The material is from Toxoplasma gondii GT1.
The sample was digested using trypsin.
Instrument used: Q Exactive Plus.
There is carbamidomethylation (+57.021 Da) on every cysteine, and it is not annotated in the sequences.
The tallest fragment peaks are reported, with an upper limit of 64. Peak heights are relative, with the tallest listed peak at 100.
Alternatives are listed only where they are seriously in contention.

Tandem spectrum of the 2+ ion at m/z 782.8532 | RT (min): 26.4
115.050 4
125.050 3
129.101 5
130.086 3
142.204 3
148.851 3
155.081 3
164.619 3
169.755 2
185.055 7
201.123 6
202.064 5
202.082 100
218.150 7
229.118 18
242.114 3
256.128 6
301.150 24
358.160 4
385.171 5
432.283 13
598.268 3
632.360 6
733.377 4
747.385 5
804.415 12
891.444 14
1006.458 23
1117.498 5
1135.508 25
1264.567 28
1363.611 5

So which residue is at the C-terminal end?
That is lysine (K).

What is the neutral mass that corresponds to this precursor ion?
The calculation (m/z − 1.00728) × 2 returns 1563.692 Da.

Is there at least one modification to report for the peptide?
No modifications to list.

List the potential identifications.
SNVEEDSGDAETLAK (confident)

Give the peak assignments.
218.150: y2 | 432.283: y4 | 632.360: y6 | 747.385: y7 | 804.415: y8 | 891.444: y9 | 1006.458: y10 | 1135.508: y11 | 1264.567: y12 | 1363.611: y13 | 202.082: b2 | 301.150: b3 | 129.101: y1-H2O | 130.086: y1-NH3 | 201.123: y2-NH3 | 1117.498: y11-H2O | 185.055: b2-NH3 | 229.118: int VE | 358.160: int VEE

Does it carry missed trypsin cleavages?
It has none.

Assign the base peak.
Peak m/z 202.082 -> b2: the first 2 residues (SN), charge 1+.

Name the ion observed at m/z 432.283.
What appears at m/z 432.283 is y4, namely the last 4 residues (TLAK), charge 1+.